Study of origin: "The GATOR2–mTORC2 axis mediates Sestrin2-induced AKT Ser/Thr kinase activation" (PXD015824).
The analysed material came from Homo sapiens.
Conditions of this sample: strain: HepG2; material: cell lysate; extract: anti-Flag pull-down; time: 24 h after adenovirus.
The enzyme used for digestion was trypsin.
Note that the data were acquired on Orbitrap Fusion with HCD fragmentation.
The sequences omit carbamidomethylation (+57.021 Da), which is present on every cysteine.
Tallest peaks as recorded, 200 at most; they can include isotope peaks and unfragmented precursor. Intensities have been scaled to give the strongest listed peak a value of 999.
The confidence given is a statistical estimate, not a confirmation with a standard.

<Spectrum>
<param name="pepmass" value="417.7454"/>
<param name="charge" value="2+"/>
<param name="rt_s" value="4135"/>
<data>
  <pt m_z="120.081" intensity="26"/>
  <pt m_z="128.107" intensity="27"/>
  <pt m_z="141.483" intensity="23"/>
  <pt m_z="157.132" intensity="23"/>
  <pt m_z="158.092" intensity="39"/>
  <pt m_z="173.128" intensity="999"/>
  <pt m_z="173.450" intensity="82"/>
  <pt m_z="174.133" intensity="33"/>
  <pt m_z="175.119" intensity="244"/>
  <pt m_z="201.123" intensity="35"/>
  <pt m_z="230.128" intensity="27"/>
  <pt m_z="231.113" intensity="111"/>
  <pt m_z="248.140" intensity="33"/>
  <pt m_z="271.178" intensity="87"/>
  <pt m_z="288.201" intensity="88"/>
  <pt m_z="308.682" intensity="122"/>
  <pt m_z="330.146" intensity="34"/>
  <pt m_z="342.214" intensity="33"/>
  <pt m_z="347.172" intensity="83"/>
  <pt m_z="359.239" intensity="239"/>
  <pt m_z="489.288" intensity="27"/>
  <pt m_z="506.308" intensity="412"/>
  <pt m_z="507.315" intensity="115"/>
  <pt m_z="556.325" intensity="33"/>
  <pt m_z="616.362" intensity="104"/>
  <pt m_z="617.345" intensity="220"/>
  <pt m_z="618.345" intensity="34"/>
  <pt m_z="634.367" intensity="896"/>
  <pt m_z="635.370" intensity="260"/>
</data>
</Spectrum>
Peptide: SIQFALR (very strong)
Modifications: none; Monoisotopic mass: 833.4759 Da; Precursor error: +0.4 ppm; Backbone bonds with an ion: 5 of 6
Ions assigned: 120.08 F immonium, 158.09 y1-NH3, 173.13 a2, 174.13 a2+i, 175.12 y1, 201.12 b2, 271.18 y2-NH3, 288.20 y2, 342.21 y3-NH3, 347.17 int(QFA), 359.24 y3, 506.31 y4, 507.32 y4+i, 617.35 y5-NH3, 618.35 y5-NH3+i, 634.37 y5, 635.37 y5+i